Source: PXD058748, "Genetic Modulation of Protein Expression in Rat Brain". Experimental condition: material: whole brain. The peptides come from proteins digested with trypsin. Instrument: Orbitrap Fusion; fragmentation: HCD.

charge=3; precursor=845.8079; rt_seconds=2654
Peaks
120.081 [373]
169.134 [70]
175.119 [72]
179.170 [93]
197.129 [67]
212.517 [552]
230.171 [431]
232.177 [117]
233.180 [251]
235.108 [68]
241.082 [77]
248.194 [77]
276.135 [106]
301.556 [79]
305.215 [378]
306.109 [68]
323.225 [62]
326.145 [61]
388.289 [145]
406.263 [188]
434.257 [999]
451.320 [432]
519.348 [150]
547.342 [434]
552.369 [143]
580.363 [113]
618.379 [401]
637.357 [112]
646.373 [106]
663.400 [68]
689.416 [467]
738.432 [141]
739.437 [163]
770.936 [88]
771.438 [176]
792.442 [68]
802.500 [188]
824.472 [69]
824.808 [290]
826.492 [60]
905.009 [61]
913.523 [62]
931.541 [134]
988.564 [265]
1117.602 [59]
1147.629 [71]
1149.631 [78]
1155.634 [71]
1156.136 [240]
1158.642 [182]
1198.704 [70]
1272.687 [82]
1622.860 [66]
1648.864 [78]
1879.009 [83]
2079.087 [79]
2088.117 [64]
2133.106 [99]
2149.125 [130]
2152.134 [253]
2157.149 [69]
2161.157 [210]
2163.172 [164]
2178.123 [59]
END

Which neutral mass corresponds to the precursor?
The value is 2534.402 Da, the product of (m/z − 1.00728) and 3.

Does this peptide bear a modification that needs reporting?
Yes - a TMTpro tag on the N-terminus, oxidation on M15 and a TMTpro tag on K17.

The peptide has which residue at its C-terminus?
K (lysine).

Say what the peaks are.
451.320  y(1)
580.363  y(2)
434.257  b(1)
547.342  b(2)
618.379  b(3)
689.416  b(4)
802.500  b(5)
931.541  b(6)
988.564  b(7)
1117.602  b(8)
637.357  b(9)^2
905.009  b(14)^2
663.400  y(3)-64
792.442  y(4)-64
1147.629  y(7)-18
1198.704  y(8)-64
406.263  a(1)
519.348  a(2)
824.472  p-64^3
305.215  cleaved tag

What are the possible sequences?
[TMTpro]-EIAALEGERPLPVEM[Oxidation]EK[TMTpro]
Est. probability: 0.99